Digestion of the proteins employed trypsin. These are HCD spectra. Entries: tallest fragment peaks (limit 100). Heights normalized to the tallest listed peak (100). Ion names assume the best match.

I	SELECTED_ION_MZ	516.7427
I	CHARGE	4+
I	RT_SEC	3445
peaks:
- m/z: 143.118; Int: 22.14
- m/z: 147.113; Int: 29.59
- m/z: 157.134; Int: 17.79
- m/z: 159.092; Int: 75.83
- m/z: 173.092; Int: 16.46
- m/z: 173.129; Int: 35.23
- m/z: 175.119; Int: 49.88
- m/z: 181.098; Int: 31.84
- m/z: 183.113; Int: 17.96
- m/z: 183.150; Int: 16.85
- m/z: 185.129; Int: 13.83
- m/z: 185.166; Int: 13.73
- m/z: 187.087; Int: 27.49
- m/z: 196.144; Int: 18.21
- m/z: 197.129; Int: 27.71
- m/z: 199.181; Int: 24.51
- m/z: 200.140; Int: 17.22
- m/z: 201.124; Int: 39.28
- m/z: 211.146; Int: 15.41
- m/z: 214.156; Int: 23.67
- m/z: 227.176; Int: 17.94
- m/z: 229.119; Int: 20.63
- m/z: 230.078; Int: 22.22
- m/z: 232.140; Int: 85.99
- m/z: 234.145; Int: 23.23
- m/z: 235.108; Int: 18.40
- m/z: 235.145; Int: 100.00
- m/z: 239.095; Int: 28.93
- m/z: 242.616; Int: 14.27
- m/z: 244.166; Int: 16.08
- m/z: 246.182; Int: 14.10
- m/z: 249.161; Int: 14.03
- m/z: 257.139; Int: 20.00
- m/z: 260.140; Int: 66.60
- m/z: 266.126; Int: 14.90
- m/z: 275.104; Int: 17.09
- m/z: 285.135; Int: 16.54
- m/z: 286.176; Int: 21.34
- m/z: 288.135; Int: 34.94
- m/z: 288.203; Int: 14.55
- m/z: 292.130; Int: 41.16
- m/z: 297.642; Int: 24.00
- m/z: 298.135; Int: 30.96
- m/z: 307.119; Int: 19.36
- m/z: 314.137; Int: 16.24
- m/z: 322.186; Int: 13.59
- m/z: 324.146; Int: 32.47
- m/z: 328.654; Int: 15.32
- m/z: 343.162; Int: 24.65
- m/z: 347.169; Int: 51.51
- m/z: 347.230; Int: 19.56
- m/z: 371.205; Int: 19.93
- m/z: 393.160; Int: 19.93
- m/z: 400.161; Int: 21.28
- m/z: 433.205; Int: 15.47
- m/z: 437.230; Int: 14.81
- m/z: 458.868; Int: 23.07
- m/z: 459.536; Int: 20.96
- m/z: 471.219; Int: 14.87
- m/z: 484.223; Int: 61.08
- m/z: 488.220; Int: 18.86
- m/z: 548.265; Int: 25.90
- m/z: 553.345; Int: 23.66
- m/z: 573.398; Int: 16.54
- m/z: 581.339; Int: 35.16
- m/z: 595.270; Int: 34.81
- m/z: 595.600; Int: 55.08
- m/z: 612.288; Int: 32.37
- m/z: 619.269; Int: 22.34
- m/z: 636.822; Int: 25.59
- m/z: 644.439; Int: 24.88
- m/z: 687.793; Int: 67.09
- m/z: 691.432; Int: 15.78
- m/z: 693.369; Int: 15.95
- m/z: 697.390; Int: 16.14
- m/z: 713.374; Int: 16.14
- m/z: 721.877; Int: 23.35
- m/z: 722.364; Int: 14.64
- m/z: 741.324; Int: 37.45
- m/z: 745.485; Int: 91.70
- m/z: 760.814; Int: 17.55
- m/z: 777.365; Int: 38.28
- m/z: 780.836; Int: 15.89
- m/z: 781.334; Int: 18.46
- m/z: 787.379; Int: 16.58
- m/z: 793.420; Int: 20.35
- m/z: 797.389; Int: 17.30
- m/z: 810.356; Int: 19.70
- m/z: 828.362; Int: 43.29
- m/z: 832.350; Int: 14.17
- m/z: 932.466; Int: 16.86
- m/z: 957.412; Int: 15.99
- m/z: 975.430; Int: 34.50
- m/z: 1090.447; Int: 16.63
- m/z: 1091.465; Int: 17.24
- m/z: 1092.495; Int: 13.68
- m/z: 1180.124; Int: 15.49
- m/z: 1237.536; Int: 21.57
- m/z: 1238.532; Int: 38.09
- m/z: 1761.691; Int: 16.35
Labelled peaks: imm(W) (159.092), y(1) (175.119), y(2) (232.140), a(2) (235.145), y(4)++ (242.616), y(5)-H2O++ (297.642), y(5)-NH3++ (298.135), y(3) (347.169), int. HFD (400.161), int. LWH (437.230), y(11)+++ (458.868), y(4) (484.223), y(8)++ (488.220), y(5)-NH3 (595.270), y(5) (612.288), y(10)++ (619.269), y(11)++ (687.793), y(6) (741.324), y(12)++ (780.836), y(12)++ isotope (781.334), y(7)-H2O (810.356), y(7) (828.362), y(8)-H2O (957.412), y(8) (975.430), y(9) (1090.447), y(10) (1237.536)
Possible identities: {"VYQLWHFDFSEQHDGR": 0.99}
Elemental formula: C95H126N26O27
Calculated mass: 2062.9286 Da
Share of listed intensity explained: 36%
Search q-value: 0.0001
Stretches of unproven order: V1-L4
Probably mixed in: TWTALLLSK [z=2] - y(1) (147.113), y(2) (234.145), b(2) (288.135), y(3) (347.230), y(5) (573.398), y(6) (644.439), y(7) (745.485)